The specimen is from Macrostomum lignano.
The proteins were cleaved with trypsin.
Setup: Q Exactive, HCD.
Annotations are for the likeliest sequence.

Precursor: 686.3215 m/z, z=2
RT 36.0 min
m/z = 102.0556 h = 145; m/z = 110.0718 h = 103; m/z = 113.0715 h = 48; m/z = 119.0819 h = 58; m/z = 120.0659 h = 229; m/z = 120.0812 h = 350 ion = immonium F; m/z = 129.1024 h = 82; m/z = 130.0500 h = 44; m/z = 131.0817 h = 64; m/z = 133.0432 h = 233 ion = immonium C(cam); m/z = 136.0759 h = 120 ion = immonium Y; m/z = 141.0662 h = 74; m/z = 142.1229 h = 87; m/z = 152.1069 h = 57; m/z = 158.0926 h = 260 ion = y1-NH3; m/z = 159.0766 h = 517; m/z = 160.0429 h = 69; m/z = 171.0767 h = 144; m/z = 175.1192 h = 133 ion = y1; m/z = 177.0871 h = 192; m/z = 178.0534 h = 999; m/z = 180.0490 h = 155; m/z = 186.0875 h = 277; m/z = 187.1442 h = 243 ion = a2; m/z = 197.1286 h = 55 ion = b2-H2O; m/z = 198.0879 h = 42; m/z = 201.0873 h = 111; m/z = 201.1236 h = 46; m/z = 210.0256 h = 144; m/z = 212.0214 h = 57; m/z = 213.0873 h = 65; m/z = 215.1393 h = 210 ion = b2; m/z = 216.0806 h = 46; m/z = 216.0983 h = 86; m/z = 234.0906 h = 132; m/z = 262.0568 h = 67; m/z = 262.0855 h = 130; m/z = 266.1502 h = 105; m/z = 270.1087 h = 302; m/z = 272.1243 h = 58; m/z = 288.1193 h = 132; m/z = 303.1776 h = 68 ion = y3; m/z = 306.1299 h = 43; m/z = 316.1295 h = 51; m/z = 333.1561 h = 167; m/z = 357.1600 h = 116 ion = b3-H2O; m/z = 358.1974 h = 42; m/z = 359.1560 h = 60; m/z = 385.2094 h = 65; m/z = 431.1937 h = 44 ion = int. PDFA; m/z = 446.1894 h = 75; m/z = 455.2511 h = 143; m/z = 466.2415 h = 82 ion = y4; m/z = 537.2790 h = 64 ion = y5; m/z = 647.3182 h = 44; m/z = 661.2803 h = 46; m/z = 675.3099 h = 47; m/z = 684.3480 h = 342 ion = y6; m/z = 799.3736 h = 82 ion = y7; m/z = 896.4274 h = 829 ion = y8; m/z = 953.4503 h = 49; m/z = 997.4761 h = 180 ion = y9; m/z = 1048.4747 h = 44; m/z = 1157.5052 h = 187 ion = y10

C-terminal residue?
R, arginine.

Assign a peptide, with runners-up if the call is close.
{"LTC[+57.0215]TPDFAYGAR": "99%"}

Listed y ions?
y1, y3, y4, y5, y6, y7, y8, y9 and y10.